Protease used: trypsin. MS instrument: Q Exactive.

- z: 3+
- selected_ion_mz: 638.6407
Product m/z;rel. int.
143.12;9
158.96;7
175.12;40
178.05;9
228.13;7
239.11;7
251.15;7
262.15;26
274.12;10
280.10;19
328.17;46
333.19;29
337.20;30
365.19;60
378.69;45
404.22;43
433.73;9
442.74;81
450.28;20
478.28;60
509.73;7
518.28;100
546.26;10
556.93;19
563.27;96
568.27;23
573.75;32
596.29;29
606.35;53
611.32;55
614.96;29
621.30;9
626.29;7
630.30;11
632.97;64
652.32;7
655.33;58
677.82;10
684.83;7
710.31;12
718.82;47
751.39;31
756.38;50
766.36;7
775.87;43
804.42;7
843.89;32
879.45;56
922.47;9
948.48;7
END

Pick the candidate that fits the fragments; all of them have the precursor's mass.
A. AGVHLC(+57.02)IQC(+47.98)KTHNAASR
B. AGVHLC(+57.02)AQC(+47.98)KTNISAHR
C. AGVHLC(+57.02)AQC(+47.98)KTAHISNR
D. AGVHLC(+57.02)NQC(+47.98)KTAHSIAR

A = AGVHLC(+57.02)IQC(+47.98)KTHNAASR.

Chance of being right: 0.90
Identified fragments: y1 175.12 | y2 262.15 | y3 333.19 | y4 404.22 | y6 655.33 | y6++ 328.17 | y7 756.38 | y7++ 378.69 | y8++ 442.74 | y12++ 718.82 | y14++ 843.89 | y16+++ 614.96 | b3 228.13 | b4 365.19 | b5 478.28 | b7 751.39 | b8 879.45 | b11++ 630.30 | y8-H2O++ 433.73 | y10-NH3++ 573.75 | y12-NH3++ 710.31 | y13-H2O++ 766.36 | a4 337.20 | p-NH3+++ 632.97 | int TH 239.11 | int HL 251.15 | int LC(+57.02) 274.12 | int C(+47.98)K 280.10